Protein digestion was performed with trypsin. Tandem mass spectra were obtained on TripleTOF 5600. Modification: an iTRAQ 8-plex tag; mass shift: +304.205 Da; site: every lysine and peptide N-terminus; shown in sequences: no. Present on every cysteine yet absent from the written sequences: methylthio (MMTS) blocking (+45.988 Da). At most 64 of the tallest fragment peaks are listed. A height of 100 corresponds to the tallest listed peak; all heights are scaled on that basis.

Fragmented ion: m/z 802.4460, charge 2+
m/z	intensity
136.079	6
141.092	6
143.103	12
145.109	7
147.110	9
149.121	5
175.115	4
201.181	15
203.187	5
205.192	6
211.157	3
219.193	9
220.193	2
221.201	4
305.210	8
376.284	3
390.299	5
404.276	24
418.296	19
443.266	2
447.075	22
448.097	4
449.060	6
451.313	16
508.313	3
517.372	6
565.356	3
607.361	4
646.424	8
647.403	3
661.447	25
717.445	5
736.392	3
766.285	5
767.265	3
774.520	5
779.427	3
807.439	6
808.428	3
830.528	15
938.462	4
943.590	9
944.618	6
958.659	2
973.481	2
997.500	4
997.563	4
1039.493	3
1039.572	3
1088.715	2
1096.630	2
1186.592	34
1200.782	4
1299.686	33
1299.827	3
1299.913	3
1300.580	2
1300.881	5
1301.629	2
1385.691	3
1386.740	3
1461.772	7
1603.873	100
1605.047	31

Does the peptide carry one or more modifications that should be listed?
Nope.

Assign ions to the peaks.
- 607.361: y5
- 736.392: y6 +E
- 807.439: y7 +A
- 938.462: y8 +M
- 1186.592: y10 +FT
- 418.296: b1 +I
- 565.356: b2 +F
- 779.427: b4-18
- 390.299: a1
- 1603.873: precursor
- 136.079: Y immonium
- 305.210: tag ion

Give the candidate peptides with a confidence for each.
IFTMAEVYGIR (confidence 99%)
Likely co-fragmented peptide: VLEALLPLK, 2+, precursor 802.53. Ions: b4 717.445, b5 830.528, y6 958.659, y8 1200.782